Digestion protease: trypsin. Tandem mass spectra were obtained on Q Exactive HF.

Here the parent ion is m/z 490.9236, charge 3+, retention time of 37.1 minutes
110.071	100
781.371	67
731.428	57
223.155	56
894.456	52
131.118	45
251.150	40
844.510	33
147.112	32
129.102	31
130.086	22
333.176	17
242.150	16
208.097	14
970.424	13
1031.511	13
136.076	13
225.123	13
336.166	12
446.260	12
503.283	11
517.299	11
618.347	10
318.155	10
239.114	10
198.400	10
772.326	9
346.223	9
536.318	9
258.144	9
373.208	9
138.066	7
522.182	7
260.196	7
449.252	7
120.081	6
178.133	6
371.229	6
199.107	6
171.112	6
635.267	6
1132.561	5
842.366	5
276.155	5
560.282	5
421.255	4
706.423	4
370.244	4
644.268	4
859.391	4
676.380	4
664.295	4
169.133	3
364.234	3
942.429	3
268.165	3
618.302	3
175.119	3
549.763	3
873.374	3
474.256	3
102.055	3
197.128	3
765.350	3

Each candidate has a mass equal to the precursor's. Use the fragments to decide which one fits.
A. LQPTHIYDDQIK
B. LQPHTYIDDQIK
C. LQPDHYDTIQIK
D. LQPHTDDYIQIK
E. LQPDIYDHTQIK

A = LQPTHIYDDQIK. The matched b and y ions number 9 for A, 7 for B, 5 for C, 6 for D and 4 for E.

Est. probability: 99%
Explained peaks: immonium H = 110.07, y1-18 = 129.10, y1-17 = 130.09, immonium Y = 136.08, y1 = 147.11, PT-28 internal = 171.11, PT internal = 199.11, b2-17 = 225.12, TH internal = 239.11, b2 = 242.15, y2 = 260.20, PTH-18 internal = 318.16, PTH internal = 336.17, y3-18 = 370.24, y3-17 = 371.23, PTHI internal = 449.25, y4 = 503.28, YDDQ internal = 522.18, b5-17 = 560.28, y5 = 618.30, y6 = 781.37, y7 = 894.46, y8 = 1031.51, y9 = 1132.56
Probably mixed in: HLLTALGEK/2 at m/z 491.29, with b2 = 251.15, y2 = 276.16, y3 = 333.18, b3 = 364.23, y4 = 446.26, y5 = 517.30, b5 = 536.32, y6 = 618.35, b7 = 706.42, y7 = 731.43, y8 = 844.51